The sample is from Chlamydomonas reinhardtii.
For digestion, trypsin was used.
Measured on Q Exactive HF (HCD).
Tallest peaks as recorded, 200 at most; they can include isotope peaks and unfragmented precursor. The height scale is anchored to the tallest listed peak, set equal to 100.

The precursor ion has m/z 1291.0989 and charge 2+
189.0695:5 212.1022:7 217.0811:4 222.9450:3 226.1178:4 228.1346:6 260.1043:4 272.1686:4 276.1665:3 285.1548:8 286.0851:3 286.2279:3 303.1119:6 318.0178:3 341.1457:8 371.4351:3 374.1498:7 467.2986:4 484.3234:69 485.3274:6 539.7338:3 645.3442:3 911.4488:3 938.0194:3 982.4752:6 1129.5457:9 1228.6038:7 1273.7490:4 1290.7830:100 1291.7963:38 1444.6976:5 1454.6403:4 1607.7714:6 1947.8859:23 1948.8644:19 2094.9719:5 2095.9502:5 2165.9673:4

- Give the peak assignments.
  228.1346: b2; 260.1043: internal GMA; 285.1548: b3; 303.1119: internal NGM; 341.1457: internal PNE; 374.1498: internal NGMA; 911.4488: y8; 982.4752: y9; 1129.5457: y10; 1228.6038: y11; 1444.6976: y13; 1607.7714: y14; 1947.8859: y17; 2094.9719: y18; 2165.9673: y19

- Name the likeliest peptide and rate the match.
  INGMAFPNEYSEVFATC[Carbamidomethyl]GTGFIR, 99%

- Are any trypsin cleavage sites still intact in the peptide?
  No missed sites.